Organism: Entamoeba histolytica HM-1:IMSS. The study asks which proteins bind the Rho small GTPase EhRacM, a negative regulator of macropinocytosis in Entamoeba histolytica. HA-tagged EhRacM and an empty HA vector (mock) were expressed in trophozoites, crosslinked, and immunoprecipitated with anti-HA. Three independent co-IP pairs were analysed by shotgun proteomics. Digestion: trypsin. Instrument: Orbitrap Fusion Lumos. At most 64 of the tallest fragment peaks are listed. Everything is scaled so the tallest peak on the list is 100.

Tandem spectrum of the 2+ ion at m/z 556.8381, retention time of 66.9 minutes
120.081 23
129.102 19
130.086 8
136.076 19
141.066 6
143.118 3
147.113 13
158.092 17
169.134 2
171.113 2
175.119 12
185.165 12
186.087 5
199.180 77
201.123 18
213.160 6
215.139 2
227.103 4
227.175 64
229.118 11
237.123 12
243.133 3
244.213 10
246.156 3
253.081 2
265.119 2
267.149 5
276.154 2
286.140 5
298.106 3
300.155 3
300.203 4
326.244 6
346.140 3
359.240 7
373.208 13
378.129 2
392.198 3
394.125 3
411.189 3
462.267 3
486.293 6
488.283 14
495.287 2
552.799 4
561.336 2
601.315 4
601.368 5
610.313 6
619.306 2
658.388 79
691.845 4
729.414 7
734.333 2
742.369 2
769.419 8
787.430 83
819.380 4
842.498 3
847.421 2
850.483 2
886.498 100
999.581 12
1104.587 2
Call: LLVEGIELAR
Estimated probability: 99%
Monoisotopic mass: 1111.6601 Da; Precursor error: +1.4 ppm; Explained intensity: 71%; Backbone bonds with an ion: 9 of 9; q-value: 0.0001; Measured neutral mass: 1111.662 Da; Residues whose order the peaks leave open: none
Fragment annotation:
175.119	y1
246.156	y2
359.240	y3
488.283	y4
601.368	y5
658.388	y6
787.430	y7
886.498	y8
999.581	y9
227.175	b2
326.244	b3
158.092	y1-17
769.419	y7-18
199.180	a2
143.118	internal GI-28
171.113	internal GI
185.165	internal LV-28
201.123	internal VE-28
213.160	internal LV
215.139	internal IE-28
229.118	internal VE
243.133	internal IE
286.140	internal VEG
300.155	internal EGI
Likely co-fragmented peptide: NATYDDFLKDLPEK (3+, m/z 556.94): y1 147.113, b2 186.087, y2 276.154, y3 373.208, y4 486.293, y5 601.315, y6 729.414, y7 842.498, y9 1104.587